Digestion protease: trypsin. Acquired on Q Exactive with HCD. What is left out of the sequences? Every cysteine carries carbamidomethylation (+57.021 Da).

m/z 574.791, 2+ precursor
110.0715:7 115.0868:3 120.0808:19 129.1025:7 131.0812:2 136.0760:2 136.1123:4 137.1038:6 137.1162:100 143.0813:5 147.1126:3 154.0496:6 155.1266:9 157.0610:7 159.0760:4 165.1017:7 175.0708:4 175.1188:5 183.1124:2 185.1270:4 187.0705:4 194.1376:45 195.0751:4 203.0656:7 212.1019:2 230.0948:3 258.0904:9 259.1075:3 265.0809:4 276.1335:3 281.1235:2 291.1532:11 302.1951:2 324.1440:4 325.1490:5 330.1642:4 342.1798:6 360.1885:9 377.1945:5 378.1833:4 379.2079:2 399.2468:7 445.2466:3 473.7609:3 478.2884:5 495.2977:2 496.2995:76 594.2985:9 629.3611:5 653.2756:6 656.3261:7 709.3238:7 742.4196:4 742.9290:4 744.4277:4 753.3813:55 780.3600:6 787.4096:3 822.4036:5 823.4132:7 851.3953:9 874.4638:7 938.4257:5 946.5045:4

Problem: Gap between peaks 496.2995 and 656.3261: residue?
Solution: Delta = 160.0266; match: cysteine (C) with carbamidomethylation (residue mass 160.0306).

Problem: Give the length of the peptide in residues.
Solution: 10 residues.

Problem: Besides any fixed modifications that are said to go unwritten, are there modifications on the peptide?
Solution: Yes, it carries a heavy SILAC label on K4 and a heavy SILAC label on K10.

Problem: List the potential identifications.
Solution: SDGK[Label:13C(6)15N(2)]PCPPFK[Label:13C(6)15N(2)] (firm)

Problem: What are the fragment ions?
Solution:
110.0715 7 none
115.0868 3 none
120.0808 19 immonium F
129.1025 7 none
131.0812 2 none
136.0760 2 none
136.1123 4 none
137.1038 6 none
137.1162 100 y1-H2O
143.0813 5 none
147.1126 3 none
154.0496 6 none
155.1266 9 y1
157.0610 7 none
159.0760 4 none
165.1017 7 none
175.0708 4 a2
175.1188 5 none
183.1124 2 none
185.1270 4 none
187.0705 4 none
194.1376 45 none
195.0751 4 none
203.0656 7 b2
212.1019 2 none
230.0948 3 none
258.0904 9 none
259.1075 3 none
265.0809 4 none
276.1335 3 none
281.1235 2 none
291.1532 11 none
302.1951 2 y2
324.1440 4 none
325.1490 5 none
330.1642 4 none
342.1798 6 int(PPF)
360.1885 9 none
377.1945 5 y6^2
378.1833 4 b4-H2O
379.2079 2 none
399.2468 7 y3
445.2466 3 y7^2
473.7609 3 y8^2
478.2884 5 y4-H2O
495.2977 2 none
496.2995 76 y4
594.2985 9 none
629.3611 5 none
653.2756 6 b6
656.3261 7 y5
709.3238 7 none
742.4196 4 none
742.9290 4 none
744.4277 4 none
753.3813 55 y6
780.3600 6 none
787.4096 3 none
822.4036 5 none
823.4132 7 none
851.3953 9 none
874.4638 7 none
938.4257 5 none
946.5045 4 y8